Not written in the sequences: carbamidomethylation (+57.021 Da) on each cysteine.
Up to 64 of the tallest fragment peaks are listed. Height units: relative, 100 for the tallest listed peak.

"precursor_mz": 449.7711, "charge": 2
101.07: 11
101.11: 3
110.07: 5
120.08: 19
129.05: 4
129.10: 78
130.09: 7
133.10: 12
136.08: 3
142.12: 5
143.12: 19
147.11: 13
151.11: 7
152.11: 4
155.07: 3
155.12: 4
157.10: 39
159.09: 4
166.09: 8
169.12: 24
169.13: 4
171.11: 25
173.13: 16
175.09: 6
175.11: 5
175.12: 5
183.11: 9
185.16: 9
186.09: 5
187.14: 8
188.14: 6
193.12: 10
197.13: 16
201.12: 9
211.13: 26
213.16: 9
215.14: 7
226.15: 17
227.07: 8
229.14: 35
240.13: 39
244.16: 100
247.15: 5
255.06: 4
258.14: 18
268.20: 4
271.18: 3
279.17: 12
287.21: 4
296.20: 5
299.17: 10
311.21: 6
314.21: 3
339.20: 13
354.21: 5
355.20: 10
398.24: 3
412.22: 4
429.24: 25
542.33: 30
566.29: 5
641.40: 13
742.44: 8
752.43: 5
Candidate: (+43.01)-LTVNAPIK [75%]; (+43.01)-LTVNAIPK [10%]
Two adjacent residues could be the other way round.
Annotation for the leading candidate: [(147.11, "y1"), (542.33, "y5"), (641.40, "y6"), (742.44, "y7"), (157.10, "b1"), (258.14, "b2"), (752.43, "b7"), (130.09, "y1-NH3"), (240.13, "b2-H2O"), (339.20, "b3-H2O"), (129.10, "a1"), (101.11, "imm(K)")]

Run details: Sample origin: Rattus norvegicus. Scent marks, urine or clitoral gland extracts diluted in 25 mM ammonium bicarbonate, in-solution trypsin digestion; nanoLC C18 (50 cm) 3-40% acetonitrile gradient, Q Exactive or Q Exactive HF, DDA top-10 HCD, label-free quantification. The sample: method: nanoLC-MS/MS, data-dependent acquisition, label-free. The proteins underwent trypsin digestion.